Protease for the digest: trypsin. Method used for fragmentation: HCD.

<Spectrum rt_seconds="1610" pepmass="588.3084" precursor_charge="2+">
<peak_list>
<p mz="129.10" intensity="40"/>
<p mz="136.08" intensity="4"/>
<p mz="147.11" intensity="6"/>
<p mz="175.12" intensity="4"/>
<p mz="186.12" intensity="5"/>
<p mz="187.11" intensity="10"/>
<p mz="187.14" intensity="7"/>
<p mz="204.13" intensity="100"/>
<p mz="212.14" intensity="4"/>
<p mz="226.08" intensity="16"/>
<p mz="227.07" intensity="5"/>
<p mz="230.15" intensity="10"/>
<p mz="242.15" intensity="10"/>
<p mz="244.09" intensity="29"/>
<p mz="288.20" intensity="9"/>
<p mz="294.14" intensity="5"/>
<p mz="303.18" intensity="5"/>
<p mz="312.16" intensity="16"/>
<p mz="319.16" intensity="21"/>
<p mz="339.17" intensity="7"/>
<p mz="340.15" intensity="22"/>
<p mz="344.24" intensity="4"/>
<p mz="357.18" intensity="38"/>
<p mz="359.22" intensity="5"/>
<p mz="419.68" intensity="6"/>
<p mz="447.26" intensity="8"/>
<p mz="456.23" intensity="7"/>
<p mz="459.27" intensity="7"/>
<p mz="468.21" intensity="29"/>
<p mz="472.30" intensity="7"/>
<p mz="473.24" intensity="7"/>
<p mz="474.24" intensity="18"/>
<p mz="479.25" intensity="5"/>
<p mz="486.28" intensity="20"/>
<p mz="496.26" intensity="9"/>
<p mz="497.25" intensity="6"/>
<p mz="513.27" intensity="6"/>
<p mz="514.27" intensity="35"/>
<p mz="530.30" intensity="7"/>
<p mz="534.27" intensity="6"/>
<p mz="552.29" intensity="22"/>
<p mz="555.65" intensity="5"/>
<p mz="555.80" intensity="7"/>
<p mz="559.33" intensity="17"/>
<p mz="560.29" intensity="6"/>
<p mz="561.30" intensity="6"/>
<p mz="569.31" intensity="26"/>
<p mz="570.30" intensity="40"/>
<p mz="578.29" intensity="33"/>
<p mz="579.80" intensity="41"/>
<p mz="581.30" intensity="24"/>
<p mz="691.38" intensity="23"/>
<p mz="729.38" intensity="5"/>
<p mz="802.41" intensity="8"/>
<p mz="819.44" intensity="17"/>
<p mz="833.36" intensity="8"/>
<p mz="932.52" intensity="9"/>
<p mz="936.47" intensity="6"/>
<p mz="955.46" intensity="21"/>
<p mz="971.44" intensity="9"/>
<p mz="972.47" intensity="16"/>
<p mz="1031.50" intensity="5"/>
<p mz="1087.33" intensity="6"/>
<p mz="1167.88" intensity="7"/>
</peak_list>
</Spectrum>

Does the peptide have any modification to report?
No, there is none to report.

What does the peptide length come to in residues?
Its length is 10 residues.

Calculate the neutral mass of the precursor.
The calculation (m/z − 1.00728) × 2 returns 1174.602 Da.

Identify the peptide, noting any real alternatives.
QDIQIMKDGK, probability 0.99

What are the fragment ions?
{"147.11": "y1", "204.13": "y2", "319.16": "y3", "447.26": "y4", "578.29": "y5", "691.38": "y6", "819.44": "y7", "932.52": "y8", "244.09": "b2", "357.18": "b3", "129.10": "y1-H2O", "186.12": "y2-H2O", "187.11": "y2-NH3", "560.29": "y5-H2O", "802.41": "y7-NH3", "226.08": "b2-H2O", "227.07": "b2-NH3", "339.17": "b3-H2O", "340.15": "b3-NH3", "468.21": "b4-NH3", "581.30": "b5-NH3", "955.46": "b8-NH3", "579.80": "p-NH3++", "242.15": "internal IQ", "486.28": "internal IQIM"}